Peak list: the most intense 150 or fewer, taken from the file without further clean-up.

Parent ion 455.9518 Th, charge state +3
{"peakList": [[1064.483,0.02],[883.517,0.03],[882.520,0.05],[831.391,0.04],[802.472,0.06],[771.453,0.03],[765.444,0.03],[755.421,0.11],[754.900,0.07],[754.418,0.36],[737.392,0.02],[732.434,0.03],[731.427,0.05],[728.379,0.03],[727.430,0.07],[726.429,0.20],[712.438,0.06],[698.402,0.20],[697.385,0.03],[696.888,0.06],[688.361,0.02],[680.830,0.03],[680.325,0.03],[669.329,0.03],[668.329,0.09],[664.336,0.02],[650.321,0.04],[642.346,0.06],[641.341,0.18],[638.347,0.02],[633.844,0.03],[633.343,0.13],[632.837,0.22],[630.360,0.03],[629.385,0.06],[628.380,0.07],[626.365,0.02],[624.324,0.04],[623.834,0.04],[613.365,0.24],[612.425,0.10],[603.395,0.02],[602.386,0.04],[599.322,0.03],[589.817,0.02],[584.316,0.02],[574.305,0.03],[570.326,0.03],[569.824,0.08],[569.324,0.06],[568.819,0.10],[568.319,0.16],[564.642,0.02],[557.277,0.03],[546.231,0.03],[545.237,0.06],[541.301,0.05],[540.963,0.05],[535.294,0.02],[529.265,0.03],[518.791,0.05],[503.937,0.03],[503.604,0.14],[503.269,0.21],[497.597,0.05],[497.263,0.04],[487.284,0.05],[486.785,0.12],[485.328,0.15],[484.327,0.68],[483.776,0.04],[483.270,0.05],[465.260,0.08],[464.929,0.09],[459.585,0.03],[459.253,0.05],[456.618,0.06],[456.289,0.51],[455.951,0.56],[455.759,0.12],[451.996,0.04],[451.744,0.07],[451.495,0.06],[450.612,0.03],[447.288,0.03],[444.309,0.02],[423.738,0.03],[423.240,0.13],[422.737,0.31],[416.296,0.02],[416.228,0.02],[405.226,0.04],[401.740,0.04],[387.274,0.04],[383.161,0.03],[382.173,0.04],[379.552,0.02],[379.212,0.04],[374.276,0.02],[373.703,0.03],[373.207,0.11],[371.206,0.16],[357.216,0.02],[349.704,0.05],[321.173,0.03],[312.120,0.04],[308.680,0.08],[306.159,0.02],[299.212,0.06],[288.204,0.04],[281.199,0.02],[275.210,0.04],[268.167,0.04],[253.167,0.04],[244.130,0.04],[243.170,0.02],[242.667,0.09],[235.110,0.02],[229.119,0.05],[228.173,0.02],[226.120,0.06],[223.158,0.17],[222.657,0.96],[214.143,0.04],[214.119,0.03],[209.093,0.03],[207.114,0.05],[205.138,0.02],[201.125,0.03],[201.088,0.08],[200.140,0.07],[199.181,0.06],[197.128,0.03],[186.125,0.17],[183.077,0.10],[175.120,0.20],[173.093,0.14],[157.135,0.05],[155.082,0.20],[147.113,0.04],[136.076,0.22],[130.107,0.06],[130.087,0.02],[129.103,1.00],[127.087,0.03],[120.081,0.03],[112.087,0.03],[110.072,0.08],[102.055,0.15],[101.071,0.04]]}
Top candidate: GRLEQGLKPVIR (prob. 0.99)
PTMs: none
Formula: C60H108N20O16
Backbone bonds with an ion: 7 of 11
Taxon: Acididesulfobacillus acetoxydans
Matched peaks: 175.120 y1; 288.204 y2; 387.274 y3; 484.327 y4; 242.667 y4++; 612.425 y5; 584.316 b5; 641.341 b6; 321.173 b6++; 754.418 b7; 882.520 b8; 447.288 y8-NH3++; 737.392 b7-NH3; 726.429 a7; 455.951 precursor+++; 101.071 imm(Q); 102.055 imm(E); 112.087 imm(R-NH3); 243.170 y4++ M+1; 456.289 precursor+++ M+1; 485.328 y4 M+1; 642.346 b6 M+1; 727.430 a7 M+1; 755.421 b7 M+1; 883.517 b8 M+1

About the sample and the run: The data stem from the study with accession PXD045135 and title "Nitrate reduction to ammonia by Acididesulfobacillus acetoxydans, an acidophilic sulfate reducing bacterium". The sample was sourced from Acididesulfobacillus acetoxydans. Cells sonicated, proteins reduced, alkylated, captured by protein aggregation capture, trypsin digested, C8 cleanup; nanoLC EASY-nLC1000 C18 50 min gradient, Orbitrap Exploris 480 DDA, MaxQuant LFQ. The sample: strain: DSM 29876; material: cells; medium: anoxic basal medium with glycerol and yeast extract; time: mid-exponential phase; treatment: nitrate as electron acceptor (20 mM nitrate). Peptides were produced with trypsin as the protease. Instrument: Orbitrap Exploris 480 (fragmentation by HCD).